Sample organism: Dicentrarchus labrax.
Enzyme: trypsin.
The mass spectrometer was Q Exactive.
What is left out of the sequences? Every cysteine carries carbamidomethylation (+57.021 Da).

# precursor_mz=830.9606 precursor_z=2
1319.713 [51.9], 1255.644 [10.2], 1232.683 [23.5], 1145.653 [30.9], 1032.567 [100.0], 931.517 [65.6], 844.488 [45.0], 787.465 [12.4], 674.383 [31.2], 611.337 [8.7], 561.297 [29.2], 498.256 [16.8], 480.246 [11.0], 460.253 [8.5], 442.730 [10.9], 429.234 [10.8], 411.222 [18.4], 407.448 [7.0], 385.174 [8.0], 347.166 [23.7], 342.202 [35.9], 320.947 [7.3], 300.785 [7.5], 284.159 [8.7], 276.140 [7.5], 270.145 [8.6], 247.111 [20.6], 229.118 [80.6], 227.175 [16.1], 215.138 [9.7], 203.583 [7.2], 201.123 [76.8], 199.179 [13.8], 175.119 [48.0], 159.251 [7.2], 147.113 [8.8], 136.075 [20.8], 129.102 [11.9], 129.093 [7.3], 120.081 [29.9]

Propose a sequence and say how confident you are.
DLISSLTSGLLTIGDR, probability 99%

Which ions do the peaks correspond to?
| m/z | ion |
|---|---|
| 175.119 | y1 |
| 347.166 | y3 |
| 460.253 | y4 |
| 561.297 | y5 |
| 674.383 | y6 |
| 787.465 | y7 |
| 844.488 | y8 |
| 931.517 | y9 |
| 1032.567 | y10 |
| 1145.653 | y11 |
| 1232.683 | y12 |
| 1319.713 | y13 |
| 229.118 | b2 |
| 342.202 | b3 |
| 429.234 | b4 |
| 411.222 | b4-H2O |
| 498.256 | b5-H2O |
| 611.337 | b6-H2O |
| 201.123 | a2 |
| 199.179 | int. LI-CO |
| 215.138 | int. LT |
| 227.175 | int. LI |

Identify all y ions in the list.
y1, y3, y4, y5, y6, y7, y8, y9, y10, y11, y12 and y13.